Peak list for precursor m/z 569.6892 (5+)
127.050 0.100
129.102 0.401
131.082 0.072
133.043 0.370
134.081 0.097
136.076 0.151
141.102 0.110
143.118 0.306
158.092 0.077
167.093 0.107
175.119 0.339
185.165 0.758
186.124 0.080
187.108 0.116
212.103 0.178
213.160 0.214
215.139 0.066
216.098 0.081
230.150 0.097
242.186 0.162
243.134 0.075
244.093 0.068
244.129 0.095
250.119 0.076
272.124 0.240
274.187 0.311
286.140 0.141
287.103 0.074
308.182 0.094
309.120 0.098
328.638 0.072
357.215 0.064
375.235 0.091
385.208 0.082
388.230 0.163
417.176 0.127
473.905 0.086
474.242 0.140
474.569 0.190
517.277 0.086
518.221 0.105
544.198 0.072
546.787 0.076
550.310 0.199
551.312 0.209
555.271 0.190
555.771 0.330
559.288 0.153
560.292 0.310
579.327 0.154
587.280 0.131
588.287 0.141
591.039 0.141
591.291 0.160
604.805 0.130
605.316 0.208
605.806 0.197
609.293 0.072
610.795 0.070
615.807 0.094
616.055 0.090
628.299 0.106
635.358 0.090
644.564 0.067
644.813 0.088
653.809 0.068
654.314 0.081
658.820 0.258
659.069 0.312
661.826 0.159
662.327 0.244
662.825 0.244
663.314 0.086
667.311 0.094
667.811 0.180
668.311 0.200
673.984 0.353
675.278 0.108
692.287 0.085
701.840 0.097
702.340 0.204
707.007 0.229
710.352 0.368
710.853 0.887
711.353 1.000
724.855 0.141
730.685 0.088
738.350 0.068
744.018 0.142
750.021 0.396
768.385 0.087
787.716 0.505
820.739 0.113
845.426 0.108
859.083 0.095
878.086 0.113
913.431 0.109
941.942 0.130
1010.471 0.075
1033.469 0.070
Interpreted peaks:
y1 +R	175.119
y3 +IS	375.235
y5 +GF	579.327
y7 +EH	845.426
y14^2	913.431
y14^3	609.293
y15^2 +G	941.942
y15^3	628.299
y16^2 +H	1010.471
y16^3	673.984
y17^3 +V	707.007
y18^3 +E	750.021
y19^3 +I	787.716
y20^3 +V	820.739
y21^3 +D	859.083
y22^3 +G	878.086
b2 +VL	213.160
b4 +GD	385.208
b18^3	710.352
y1-17	158.092
a2	185.165
a3	242.186
a4	357.215
internal GDV	272.124
internal LGD	286.140
Sequences that fit:
1) VLGDVIEVHGK[Carboxymethyl]HEERQDEHGFISR [65%]
2) other [35%]
Observed mass: 2843.410 Da

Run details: organism=Homo sapiens. The sample: material: lens fiber cells; extract: urea-insoluble fraction; lens region: inner nucleus. Proteolysis: trypsin. Mass spectrometer: Q Exactive. Fragmentation method: HCD.